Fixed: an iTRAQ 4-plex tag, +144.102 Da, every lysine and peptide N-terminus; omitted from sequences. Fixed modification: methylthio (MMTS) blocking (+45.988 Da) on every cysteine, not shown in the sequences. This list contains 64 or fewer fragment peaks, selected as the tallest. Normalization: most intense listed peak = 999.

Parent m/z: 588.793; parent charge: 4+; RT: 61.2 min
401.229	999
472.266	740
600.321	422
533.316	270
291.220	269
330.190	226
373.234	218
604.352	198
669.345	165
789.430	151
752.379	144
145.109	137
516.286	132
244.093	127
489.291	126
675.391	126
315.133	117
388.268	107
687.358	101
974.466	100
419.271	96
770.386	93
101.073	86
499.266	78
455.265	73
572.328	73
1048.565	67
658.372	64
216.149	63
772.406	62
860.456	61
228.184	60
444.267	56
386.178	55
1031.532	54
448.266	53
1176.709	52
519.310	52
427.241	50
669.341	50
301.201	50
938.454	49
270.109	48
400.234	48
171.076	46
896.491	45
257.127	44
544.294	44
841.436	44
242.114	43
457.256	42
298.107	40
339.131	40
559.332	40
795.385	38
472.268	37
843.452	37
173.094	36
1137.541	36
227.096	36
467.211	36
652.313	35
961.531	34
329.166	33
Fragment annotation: 401.229 (b3) | 472.266 (b4) | 600.321 (b5) | 533.316 (y3) | 291.220 (y1) | 330.190 (b2) | 373.234 (a3) | 604.352 (y4) | 669.345 (b6-H2O) | 789.430 (y6) | 145.109 (whole tag) | 516.286 (y3-NH3) | 244.093 (int(DQ)) | 675.391 (y5) | 315.133 (int(ADQ)) | 687.358 (b6) | 974.466 (b9) | 419.271 (y2) | 770.386 (b7-H2O) | 572.328 (a5) | 1048.565 (y9) | 658.372 (y5-NH3) | 216.149 (b1) | 772.406 (y6-NH3) | 860.456 (y7) | 444.267 (a4) | 1031.532 (y9-NH3) | 257.127 (int(NAA)) | 841.436 (b8-H2O) | 843.452 (y7-NH3) | 173.094 (int(TA)) | 961.531 (y8)
Hits:
* ANAAQSTADQAMSTANAANQK [confident, 99%]
Modified residues: only the fixed ones; Formula: C88[13C]6H158N30[15N]2O36S; Monoisotopic mass: 2351.1379 Da; Matched intensity: 75%; Bonds covered: 16 of 20; Order not fixed by the main ion series: T7-D9, Q10-M12

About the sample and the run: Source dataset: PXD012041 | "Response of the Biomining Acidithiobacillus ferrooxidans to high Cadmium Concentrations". Organism: Acidithiobacillus ferrooxidans ATCC 53993. Recorded for this sample: strain: ATCC 53993; material: cells; itraq mix: control (114), adapted to 100 mM CdSO4 (115), 60 min shock in 75 mM CdSO4 (116). Protein cleavage by trypsin. The data come from TripleTOF 5600.